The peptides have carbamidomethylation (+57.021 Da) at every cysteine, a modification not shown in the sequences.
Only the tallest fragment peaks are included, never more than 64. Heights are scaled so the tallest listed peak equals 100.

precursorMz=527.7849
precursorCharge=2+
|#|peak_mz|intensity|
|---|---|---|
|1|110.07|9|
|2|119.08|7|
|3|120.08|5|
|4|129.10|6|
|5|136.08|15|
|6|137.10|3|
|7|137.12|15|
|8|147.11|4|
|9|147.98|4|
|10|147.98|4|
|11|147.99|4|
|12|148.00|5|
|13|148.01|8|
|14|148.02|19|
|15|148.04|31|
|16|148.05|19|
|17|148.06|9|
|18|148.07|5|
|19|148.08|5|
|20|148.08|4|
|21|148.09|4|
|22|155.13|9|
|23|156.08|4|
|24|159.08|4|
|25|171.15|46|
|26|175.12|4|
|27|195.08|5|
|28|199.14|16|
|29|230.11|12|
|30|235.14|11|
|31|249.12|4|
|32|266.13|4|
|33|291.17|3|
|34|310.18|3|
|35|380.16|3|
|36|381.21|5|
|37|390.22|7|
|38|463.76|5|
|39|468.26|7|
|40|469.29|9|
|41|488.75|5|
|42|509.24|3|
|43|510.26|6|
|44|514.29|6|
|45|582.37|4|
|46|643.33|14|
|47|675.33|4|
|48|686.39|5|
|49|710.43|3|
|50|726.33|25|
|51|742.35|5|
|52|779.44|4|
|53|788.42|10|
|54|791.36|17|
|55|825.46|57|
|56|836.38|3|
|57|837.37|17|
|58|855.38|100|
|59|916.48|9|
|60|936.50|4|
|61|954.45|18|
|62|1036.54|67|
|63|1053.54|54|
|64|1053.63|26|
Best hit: TQDQISNIK(+8.01) 75%
Measured neutral mass: 1053.555 Da
Peak assignments:
155.13: y1
469.29: y4
235.14: y4^2
582.37: y5
710.43: y6
825.46: y7
230.11: b2
137.12: y1-18
936.50: y8-17
468.26: y8-18^2

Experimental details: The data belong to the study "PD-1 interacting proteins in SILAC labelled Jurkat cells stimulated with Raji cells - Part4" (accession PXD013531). Species of origin: Homo sapiens. Recorded for this sample: strain: Jurkat T cells with heavy-labelled Raji B cells; material: PD-1-OST affinity-purified complexes from cell lysate; extract: Strep-Tactin affinity purification. Proteins were proteolysed with trypsin. The instrument in this experiment was Orbitrap Fusion Lumos. These are deconvoluted peaks, so an ion of higher charge, the precursor included, can appear at its 1+ m/z.